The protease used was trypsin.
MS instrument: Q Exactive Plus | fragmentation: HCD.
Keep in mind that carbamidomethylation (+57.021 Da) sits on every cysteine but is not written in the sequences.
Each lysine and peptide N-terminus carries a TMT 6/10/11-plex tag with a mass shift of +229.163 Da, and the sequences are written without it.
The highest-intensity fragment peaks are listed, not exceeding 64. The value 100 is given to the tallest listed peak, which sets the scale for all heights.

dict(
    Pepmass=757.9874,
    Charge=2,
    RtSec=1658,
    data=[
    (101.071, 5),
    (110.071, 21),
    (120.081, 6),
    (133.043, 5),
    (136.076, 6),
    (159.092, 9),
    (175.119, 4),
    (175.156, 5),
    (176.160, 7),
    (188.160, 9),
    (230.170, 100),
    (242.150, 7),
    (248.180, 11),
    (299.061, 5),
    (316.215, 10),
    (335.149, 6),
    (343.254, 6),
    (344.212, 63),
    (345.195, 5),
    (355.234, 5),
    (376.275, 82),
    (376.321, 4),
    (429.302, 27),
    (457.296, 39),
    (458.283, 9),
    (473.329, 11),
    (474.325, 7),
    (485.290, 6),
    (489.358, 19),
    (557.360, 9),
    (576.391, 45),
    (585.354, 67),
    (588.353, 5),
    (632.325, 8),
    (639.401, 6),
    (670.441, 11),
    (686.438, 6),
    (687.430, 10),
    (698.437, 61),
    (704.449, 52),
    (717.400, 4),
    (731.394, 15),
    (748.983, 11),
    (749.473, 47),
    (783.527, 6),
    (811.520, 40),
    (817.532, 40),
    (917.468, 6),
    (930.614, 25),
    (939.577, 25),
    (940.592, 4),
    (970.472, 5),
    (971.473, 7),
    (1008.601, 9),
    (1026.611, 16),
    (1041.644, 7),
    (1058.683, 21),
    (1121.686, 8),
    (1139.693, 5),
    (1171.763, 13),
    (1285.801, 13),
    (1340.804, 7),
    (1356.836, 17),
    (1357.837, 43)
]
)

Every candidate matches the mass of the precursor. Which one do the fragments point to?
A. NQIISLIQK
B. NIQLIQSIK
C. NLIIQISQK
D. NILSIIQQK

Final answer: B, NIQLIQSIK.

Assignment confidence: 0.99
Peak assignments: 230.170: cleaved tag, 376.275: y(1), 585.354: b(3), 344.212: b(1), 698.437: b(4), 704.449: y(4), 749.473: p-NH3^2, 576.391: y(3), 811.520: b(5), 817.532: y(5), 457.296: b(2), 429.302: a(2), 939.577: b(6), 930.614: y(6), 1058.683: y(7), 489.358: y(2), 1026.611: b(7), 1171.763: y(8), 670.441: a(4), 748.983: p-H2O^2, 316.215: a(1), 1008.601: b(7)-H2O, 557.360: a(3), 1121.686: b(8)-H2O, 1041.644: y(7)-NH3, 242.150: int(IQ), 686.438: y(4)-H2O, 783.527: a(5), 101.071: Imm-Q, 355.234: int(IQL), 1139.693: b(8)